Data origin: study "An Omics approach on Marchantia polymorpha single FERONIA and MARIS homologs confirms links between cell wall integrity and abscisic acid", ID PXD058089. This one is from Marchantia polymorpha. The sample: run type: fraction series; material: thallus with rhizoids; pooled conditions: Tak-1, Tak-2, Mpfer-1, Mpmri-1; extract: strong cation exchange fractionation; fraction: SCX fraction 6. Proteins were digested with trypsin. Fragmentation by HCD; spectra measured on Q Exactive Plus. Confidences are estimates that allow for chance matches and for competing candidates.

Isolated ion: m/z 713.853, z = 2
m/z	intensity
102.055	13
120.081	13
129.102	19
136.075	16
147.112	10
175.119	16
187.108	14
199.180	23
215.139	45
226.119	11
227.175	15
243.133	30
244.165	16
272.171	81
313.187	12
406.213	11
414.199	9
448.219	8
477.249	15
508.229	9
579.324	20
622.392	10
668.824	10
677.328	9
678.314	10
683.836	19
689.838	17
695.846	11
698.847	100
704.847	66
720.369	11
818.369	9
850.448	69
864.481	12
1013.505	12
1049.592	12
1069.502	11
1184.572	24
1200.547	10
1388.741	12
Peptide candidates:
* LEGNYPYLAMQK 0.99
Theoretical neutral mass: 1425.6962 Da | Bond coverage: 6 of 11 | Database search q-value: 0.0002 | Measured neutral mass: 1425.691 Da | Order not shown by the fragments: L1-E2, G3-N4, P6-L8, M10-Q11
Peak assignments:
immonium E: 102.06
y1-H2O: 129.10
immonium Y: 136.08
y1: 147.11
a2: 215.14
b2: 243.13
y3: 406.21
b4: 414.20
y4: 477.25
precursor-H2O 2+: 704.85
y7: 850.45
y8: 1013.51
y10: 1184.57